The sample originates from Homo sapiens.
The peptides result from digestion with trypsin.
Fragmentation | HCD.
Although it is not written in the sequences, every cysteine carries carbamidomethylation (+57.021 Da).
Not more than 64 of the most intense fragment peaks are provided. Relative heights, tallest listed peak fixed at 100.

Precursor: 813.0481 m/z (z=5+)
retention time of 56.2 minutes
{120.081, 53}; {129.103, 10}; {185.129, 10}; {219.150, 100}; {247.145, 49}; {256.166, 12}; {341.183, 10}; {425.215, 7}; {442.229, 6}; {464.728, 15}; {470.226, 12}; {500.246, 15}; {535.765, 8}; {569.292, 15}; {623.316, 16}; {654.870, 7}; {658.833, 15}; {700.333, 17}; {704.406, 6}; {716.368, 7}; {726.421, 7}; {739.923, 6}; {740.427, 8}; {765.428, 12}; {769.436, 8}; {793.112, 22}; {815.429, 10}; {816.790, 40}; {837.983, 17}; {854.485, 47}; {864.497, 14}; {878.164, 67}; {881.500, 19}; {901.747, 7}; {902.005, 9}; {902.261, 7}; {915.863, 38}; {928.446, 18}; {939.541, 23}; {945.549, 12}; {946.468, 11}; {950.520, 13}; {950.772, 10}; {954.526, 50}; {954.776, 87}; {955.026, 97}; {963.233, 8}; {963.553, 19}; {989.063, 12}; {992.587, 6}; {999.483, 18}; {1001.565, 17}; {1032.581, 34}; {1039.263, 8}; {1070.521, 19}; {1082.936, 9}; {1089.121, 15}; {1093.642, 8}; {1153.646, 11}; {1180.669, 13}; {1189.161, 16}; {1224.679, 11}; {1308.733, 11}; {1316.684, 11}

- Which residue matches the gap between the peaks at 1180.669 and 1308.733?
  Observed 128.064, residue mass 128.059, matched to glutamine (Q).

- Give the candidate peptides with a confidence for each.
  VFPDKEVMLDAALALAAEISSKSPVAVQSTKVNLLYSR
Posterior probability: 0.99

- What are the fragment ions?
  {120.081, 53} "immonium F"; {129.103, 10} "unassigned"; {185.129, 10} "internal AL"; {219.150, 100} "a2"; {247.145, 49} "b2"; {256.166, 12} "internal AAL"; {341.183, 10} "internal PDK"; {425.215, 7} "y3"; {442.229, 6} "unassigned"; {464.728, 15} "unassigned"; {470.226, 12} "internal PDKE"; {500.246, 15} "unassigned"; {535.765, 8} "unassigned"; {569.292, 15} "internal PDKEV"; {623.316, 16} "b11 2+"; {654.870, 7} "y11 2+"; {658.833, 15} "b12 2+"; {700.333, 17} "internal PDKEVM"; {704.406, 6} "y12 2+"; {716.368, 7} "b6"; {726.421, 7} "y20 3+"; {739.923, 6} "y13 2+"; {740.427, 8} "y13 2+ 13C"; {765.428, 12} "y6"; {769.436, 8} "y21 3+"; {793.112, 22} "y22 3+"; {815.429, 10} "b7"; {816.790, 40} "y23 3+"; {837.983, 17} "y15 2+"; {854.485, 47} "y24 3+"; {864.497, 14} "y7"; {878.164, 67} "y25 3+"; {881.500, 19} "y16 2+"; {901.747, 7} "unassigned"; {902.005, 9} "unassigned"; {902.261, 7} "unassigned"; {915.863, 38} "y26 3+"; {928.446, 18} "unassigned"; {939.541, 23} "y27 3+"; {945.549, 12} "y17 2+"; {946.468, 11} "b8"; {950.520, 13} "unassigned"; {950.772, 10} "unassigned"; {954.526, 50} "unassigned"; {954.776, 87} "unassigned"; {955.026, 97} "unassigned"; {963.233, 8} "unassigned"; {963.553, 19} "unassigned"; {989.063, 12} "y18 2+"; {992.587, 6} "y8"; {999.483, 18} "unassigned"; {1001.565, 17} "y29 3+"; {1032.581, 34} "y19 2+"; {1039.263, 8} "y30 3+"; {1070.521, 19} "unassigned"; {1082.936, 9} "y31 3+"; {1089.121, 15} "y20 2+"; {1093.642, 8} "y9"; {1153.646, 11} "y21 2+"; {1180.669, 13} "y10"; {1189.161, 16} "y22 2+"; {1224.679, 11} "y23 2+"; {1308.733, 11} "y11"; {1316.684, 11} "unassigned"

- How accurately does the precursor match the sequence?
  The m/z should be 813.0456 in theory, so the error is +3.0 ppm.